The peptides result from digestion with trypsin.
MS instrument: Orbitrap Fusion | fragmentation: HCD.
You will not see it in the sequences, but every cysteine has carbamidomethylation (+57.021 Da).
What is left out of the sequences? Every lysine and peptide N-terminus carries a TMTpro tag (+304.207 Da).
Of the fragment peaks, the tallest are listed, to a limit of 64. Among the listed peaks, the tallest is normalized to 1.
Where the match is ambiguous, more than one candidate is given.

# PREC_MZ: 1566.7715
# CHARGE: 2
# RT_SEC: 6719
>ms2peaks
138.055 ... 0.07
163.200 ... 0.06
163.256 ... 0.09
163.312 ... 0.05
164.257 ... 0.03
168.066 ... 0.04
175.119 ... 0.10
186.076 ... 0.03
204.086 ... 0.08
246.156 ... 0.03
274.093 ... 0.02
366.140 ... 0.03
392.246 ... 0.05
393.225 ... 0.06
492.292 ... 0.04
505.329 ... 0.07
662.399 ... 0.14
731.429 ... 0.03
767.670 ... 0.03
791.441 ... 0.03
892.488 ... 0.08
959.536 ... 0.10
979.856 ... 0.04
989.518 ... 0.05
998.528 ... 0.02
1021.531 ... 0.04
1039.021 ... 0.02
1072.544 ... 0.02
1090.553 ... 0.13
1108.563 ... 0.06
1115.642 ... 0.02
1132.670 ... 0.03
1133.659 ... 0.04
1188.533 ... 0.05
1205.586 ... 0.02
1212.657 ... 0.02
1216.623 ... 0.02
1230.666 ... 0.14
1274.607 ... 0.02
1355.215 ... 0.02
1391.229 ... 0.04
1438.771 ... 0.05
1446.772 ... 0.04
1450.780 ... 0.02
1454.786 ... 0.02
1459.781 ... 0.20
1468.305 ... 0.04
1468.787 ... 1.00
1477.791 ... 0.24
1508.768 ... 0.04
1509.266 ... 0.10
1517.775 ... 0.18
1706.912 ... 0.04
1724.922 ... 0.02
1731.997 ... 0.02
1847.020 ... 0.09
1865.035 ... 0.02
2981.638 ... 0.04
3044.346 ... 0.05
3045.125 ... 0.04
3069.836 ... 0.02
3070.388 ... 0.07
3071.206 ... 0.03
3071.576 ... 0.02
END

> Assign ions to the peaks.
175.119 → y1
246.156 → y2
393.225 → y3
492.292 → y4
662.399 → y6
791.441 → y7
892.488 → y8
1021.531 → y9
1188.533 → y10
392.246 → b1
505.329 → b2
731.429 → b4
959.536 → b6
1115.642 → b7
1230.666 → b8
1090.553 → y10-98
1205.586 → y11-98
1212.657 → b8-18
1731.997 → b10-98
1847.020 → b11-98
1517.775 → p-98^2

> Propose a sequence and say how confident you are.
SLPELDRDKS(ph)DS(ph)ETEGLVFAR - 99%

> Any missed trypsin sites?
Yes: after R7 and K9 (2 in all).

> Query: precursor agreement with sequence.
m/z (calc) = 1566.7610; error = +6.7 ppm.

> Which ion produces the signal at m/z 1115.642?
The annotation at m/z 1115.642 is b7, which stands for the first 7 residues (SLPELDR), charge 1+.

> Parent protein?
Erythrocyte membrane protein band 4.1 like 1 (Epb41l1, E9PV14), residues 1316 to 1336.